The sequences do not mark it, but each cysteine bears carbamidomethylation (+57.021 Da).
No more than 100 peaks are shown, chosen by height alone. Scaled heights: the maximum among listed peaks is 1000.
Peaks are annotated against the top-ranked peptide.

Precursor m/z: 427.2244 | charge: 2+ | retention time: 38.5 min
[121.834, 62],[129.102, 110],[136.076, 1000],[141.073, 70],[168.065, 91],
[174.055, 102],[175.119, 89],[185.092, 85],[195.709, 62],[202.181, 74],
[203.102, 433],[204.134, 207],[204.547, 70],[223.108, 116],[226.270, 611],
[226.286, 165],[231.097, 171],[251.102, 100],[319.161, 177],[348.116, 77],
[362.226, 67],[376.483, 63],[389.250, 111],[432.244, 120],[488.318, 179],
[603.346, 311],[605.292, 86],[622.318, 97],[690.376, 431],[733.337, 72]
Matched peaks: 175.12: y1 +R, 389.25: y3 +LT, 488.32: y4 +V, 603.35: y5 +D, 690.38: y6 +S, 251.10: b2 +YS, 348.12: b3-H2O, 223.11: a2, 136.08: imm Y
Peptide: YSDVLTR
Certainty: 0.98
Calculated monoisotopic mass: 852.4341 Da; Intensity explained: 45%; Cleavages seen: 5 of 6; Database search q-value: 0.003; Protein: Uncharacterized protein (CHLRE_10g424850v5, A8IC90); Observed mass: 852.434 Da; Residues whose order the peaks leave open: L5-T6

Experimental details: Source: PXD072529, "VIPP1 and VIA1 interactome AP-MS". The study covers Synechocystis sp. PCC 6803 and Chlamydomonas reinhardtii. Conditions of this sample: extract: co-immunoprecipitation eluate, in-gel trypsin digest. The protease used was trypsin. MS2 fragmentation method: HCD.